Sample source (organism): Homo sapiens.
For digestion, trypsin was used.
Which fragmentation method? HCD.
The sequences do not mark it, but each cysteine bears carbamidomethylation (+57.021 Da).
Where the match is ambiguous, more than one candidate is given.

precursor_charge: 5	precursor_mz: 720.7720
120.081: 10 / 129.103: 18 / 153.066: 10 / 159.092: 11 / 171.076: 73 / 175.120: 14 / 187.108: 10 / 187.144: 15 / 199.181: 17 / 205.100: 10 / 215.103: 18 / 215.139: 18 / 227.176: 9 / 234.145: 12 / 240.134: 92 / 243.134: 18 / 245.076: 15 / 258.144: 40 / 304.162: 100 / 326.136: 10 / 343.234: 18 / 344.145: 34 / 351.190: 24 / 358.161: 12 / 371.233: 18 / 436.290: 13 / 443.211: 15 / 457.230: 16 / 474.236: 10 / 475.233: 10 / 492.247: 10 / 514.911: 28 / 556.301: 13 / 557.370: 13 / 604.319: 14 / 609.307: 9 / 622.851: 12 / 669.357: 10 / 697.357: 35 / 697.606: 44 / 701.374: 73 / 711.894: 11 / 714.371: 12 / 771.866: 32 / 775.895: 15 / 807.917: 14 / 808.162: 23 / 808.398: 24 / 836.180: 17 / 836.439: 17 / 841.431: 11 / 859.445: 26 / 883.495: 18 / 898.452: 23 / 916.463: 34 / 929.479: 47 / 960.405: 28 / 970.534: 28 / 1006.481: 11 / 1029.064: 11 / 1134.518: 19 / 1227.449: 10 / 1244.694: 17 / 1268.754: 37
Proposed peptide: GSLLEDVVPPIKPPKEIEDPNDKKPEEWDER picked at isotope +1, fairly confident
Modifications: none
Chemical formula: C160H252N40O54
Explained intensity: 38%
Cleavages seen: 8 of 30
Measured neutral mass: 3598.824 Da (M+1 peak)
Order not fixed by the main ion series: G1-L3, E5-V7, P9-D19, P20-K24, P25-D29
Assigned peaks:
* 175.120 = y1
* 304.162 = y2
* 960.405 = y7
* 771.866 = y12^2+
* 514.911 = y12^3+
* 929.479 = y23^3+
* 258.144 = b3
* 371.233 = b4
* 714.371 = b7
* 1029.064 = b19^2+
* 240.134 = b3-H2O
* 343.234 = a4
* 326.136 = int(EDV-H2O)
* 344.145 = int(EDV)
* 358.161 = int(LED)
* 436.290 = int(PPIK)
* 443.211 = int(EDVV)
* 457.230 = int(LEDV)
* 159.092 = W immonium